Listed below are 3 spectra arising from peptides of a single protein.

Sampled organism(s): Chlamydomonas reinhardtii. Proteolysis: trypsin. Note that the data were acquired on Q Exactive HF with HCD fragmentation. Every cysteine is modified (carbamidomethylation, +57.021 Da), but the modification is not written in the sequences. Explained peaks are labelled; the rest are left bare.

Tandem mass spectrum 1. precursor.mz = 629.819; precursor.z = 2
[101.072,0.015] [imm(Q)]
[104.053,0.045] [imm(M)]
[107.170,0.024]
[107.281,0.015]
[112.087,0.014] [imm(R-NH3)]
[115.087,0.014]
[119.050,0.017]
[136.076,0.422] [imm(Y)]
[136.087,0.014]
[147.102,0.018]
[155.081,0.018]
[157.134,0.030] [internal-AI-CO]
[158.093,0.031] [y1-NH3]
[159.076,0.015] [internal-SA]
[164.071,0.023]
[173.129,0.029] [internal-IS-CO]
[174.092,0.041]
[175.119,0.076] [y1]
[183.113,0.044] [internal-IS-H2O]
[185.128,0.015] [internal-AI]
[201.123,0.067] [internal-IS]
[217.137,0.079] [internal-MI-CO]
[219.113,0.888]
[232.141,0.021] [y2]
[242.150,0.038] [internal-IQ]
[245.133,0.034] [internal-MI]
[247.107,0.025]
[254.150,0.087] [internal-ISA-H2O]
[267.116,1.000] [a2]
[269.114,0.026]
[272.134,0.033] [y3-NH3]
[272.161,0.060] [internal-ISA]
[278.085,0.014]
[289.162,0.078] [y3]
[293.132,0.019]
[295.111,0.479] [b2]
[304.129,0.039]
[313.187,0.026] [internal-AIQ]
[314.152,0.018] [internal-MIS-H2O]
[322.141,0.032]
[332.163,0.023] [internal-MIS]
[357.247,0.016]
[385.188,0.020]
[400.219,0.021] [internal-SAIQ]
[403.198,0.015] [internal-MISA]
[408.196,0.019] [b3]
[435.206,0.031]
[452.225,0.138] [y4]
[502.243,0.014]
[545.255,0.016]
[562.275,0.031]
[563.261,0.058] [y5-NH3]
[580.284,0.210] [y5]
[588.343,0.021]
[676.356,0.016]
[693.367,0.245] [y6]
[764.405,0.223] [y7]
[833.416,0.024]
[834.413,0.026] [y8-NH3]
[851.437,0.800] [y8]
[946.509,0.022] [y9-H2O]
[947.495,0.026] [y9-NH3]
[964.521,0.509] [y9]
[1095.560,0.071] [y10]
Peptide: YMISAIQYGGR [almost certain, 99%]

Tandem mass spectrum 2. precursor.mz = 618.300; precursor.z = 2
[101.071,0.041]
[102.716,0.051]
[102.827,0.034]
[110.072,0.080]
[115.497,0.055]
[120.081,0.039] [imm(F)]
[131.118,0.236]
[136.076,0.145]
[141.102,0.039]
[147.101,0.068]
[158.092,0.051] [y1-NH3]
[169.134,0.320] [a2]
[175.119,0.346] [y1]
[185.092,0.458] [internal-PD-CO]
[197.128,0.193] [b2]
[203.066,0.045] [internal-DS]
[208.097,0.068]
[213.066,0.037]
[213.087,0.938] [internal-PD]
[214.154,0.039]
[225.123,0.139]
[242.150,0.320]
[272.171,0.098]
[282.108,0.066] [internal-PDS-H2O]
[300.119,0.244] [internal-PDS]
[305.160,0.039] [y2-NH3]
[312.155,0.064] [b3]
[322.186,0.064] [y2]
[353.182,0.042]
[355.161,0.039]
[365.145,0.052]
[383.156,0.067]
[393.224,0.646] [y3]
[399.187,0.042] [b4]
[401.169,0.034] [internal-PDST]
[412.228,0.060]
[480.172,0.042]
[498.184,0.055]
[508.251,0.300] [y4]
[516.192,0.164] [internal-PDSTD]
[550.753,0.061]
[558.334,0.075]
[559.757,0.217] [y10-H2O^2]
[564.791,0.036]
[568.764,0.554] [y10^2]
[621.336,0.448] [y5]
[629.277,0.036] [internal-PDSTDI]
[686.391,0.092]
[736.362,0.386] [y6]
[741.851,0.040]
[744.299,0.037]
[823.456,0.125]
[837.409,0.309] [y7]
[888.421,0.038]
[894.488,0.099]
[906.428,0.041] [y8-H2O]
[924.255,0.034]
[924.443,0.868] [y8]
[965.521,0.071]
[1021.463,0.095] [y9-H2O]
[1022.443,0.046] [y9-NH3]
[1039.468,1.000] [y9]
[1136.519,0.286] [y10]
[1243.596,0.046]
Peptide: VPDSTDIDAFR [almost certain, 99%]
Likely also present: LQLQEDYAAHQAQLAR (3+), giving 242.150: b2, 558.334: y5, 686.391: y6, 823.456: y7, 894.488: y8, 965.521: y9

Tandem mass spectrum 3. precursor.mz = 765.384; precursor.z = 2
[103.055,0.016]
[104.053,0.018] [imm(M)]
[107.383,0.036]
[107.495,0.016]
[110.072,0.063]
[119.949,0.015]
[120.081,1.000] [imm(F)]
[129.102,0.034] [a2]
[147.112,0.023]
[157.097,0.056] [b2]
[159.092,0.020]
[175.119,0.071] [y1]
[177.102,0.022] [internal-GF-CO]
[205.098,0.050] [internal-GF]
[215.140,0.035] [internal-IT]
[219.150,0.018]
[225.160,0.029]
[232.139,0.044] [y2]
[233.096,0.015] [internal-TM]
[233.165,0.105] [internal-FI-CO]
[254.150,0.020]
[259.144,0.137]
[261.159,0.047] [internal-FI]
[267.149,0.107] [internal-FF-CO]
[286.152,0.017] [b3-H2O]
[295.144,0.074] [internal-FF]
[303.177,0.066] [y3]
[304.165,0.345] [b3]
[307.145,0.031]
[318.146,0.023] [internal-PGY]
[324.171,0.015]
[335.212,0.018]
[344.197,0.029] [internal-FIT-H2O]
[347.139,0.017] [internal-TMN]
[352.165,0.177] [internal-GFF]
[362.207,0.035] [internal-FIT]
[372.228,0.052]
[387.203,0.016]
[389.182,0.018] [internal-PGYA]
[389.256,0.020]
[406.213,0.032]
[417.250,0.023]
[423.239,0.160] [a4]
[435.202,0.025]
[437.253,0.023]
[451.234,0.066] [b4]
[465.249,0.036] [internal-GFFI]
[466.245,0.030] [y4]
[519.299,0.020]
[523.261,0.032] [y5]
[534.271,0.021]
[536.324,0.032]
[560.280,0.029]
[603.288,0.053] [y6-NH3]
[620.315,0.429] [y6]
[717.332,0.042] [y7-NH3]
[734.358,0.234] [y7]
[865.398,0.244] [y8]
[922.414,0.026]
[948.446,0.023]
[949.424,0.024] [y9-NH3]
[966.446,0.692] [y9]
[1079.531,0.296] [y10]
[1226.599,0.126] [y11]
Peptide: VGFFITMNPGYAGR [almost certain, 99%]

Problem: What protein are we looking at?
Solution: AAA+ ATPase domain-containing protein (CHLRE_11g476050v5, A0A2K3D8D3).